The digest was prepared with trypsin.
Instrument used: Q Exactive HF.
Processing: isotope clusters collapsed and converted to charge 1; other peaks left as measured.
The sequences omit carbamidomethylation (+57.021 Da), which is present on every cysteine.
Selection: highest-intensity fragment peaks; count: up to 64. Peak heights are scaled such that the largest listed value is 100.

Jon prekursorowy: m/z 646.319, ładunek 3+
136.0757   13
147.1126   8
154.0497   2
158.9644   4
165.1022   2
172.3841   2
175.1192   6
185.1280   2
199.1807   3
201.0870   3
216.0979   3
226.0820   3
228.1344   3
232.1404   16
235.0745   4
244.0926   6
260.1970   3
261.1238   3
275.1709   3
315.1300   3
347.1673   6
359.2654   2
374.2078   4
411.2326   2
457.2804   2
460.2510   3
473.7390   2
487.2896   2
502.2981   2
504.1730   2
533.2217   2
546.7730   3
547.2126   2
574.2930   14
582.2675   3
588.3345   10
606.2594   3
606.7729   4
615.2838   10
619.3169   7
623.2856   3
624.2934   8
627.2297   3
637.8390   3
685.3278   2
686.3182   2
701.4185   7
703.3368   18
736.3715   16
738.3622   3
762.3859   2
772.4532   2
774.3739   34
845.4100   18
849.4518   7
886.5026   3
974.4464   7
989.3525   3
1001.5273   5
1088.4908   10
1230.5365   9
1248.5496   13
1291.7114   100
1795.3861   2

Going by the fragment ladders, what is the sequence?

Precursor neutral mass is 1935.935 Da (m/z 646.319, charge state 3+).

y ions: C-terminus first, starting mass water plus a proton (19.018):
y1 175.1192: +156.1014 = R
y2 232.1404: +57.0212 = G
y3 347.1673: +115.0269 = D
y4 460.2510: +113.0837 = L/I
y5 574.2930: +114.0420 = N
y6 703.3368: +129.0438 = E
y7 774.3739: +71.0371 = A
y8 845.4100: +71.0361 = A
y9 974.4464: +129.0364 = E
y10 1088.4908: +114.0444 = N
Intact peptide (MH+) less the final y ion: 848.45 = a stretch that the mass alone does not identify

b ions in order from the N-terminus, measured from a proton (1.007):
b2 235.0745: +234.0672 = a gap that could be M(+15.99) + S
b? 623.2856: +388.2111 = a stretch that the mass alone does not identify
b? 736.3715: +113.0859 = L/I
b? 849.4518: +113.0803 = L/I

Sequence with mass gaps: {234.0672}{388.2111}LLNEAAENLDGR. Read L as L or I.

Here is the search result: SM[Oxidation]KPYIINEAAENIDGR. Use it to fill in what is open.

- SM[Oxidation]: calculated 234.067, observed 234.0672
- KPY: calculated 388.211, observed 388.2111
Its calculated mass is 1935.936 Da, and the precursor gives 1935.935.

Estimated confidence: high, 99%
Peak annotations: 175.1192 (y1), 232.1404 (y2), 347.1673 (y3), 460.2510 (y4), 574.2930 (y5), 703.3368 (y6), 774.3739 (y7), 845.4100 (y8), 974.4464 (y9), 1088.4908 (y10), 235.0745 (b2), 623.2856 (b5), 736.3715 (b6), 849.4518 (b7), 546.7730 (b9++), 685.3278 (y6-H2O), 606.2594 (b5-NH3), 473.7390 (b8-NH3++), 201.0870 (EA internal), 216.0979 (NE-CO internal), 226.0820 (NE-H2O internal), 228.1344 (IN internal), 244.0926 (NE internal), 261.1238 (PY internal), 315.1300 (NEA internal), 374.2078 (PYI internal), 487.2896 (PYII internal), 502.2981 (KPYI internal), 136.0757 (Y immonium)